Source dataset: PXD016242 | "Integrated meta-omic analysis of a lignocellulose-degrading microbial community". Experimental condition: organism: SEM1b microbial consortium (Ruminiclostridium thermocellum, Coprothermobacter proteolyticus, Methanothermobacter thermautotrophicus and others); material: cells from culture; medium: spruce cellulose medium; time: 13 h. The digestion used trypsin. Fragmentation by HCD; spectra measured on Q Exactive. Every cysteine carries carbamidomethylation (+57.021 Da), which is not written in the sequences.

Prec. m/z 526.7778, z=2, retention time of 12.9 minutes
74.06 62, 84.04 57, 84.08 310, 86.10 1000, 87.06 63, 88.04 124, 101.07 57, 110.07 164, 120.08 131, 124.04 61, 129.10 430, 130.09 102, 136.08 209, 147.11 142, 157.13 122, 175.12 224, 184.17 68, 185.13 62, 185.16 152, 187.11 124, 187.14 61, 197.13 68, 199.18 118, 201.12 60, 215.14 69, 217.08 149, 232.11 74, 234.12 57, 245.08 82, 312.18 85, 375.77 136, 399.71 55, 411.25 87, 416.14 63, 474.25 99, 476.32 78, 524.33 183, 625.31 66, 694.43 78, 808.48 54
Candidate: DENGILVHR - 99%
PTMs: none | Theoretical neutral mass: 1051.5411 Da | Cleavages seen: 7 of 8 | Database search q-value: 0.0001 | Source protein: UDP-galactopyranose mutase (glf, B5Y7Q4) | Location: 46-54 | Organism: Coprothermobacter proteolyticus | Precursor neutral mass: 1051.541 Da
Ion assignments:
mz,ion
86.10,immonium L/I
175.12,y1
524.33,y4
110.07,immonium H
217.08,a2
88.04,a1
411.25,y3
312.18,y2
245.08,b2
694.43,y6
87.06,immonium N
416.14,b4
84.04,immonium E-H2O
808.48,y7